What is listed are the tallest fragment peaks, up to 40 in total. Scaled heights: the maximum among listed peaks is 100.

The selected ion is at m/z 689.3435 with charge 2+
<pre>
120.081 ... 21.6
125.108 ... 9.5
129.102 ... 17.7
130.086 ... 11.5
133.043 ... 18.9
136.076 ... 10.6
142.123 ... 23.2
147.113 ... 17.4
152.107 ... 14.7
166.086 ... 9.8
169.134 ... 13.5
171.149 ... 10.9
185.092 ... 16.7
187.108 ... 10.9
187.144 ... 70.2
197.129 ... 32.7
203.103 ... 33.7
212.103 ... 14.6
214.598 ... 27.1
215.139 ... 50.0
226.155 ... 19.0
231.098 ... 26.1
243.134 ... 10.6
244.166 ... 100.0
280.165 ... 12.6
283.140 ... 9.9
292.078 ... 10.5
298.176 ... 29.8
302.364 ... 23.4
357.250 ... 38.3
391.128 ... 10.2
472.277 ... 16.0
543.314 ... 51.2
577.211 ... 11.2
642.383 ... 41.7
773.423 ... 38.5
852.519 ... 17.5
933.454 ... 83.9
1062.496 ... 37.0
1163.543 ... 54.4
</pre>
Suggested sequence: LTTEC(+57.02)MVADLPK
ID confidence: 0.99
Modifications: carbamidomethylation on C5
Formula: C58H100N14O20S2
Calculated mass: 1376.6680 Da
Error: +3.2 ppm
Explained intensity: 77%
Termini: one end was not made by the enzyme
Labelled peaks:
mz,ion
129.102,y1-18
130.086,y1-17
133.043,C(cam) immonium
147.113,y1
185.092,internal-TT-18
187.144,a2
197.129,b2-18
203.103,internal-TT
215.139,b2
226.155,y2-18
231.098,internal-TE
244.166,y2
292.078,internal-C(+57.02)M
298.176,b3-18
357.250,y3
391.128,internal-TEC(+57.02)
472.277,y4
543.314,y5
642.383,y6
773.423,y7
933.454,y8
1062.496,y9
1163.543,y10

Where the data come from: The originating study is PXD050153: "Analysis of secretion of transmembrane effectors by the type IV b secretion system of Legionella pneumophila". Sample organism: Legionella pneumophila. Digestion was done with trypsin. Data were collected with HCD fragmentation on Q Exactive.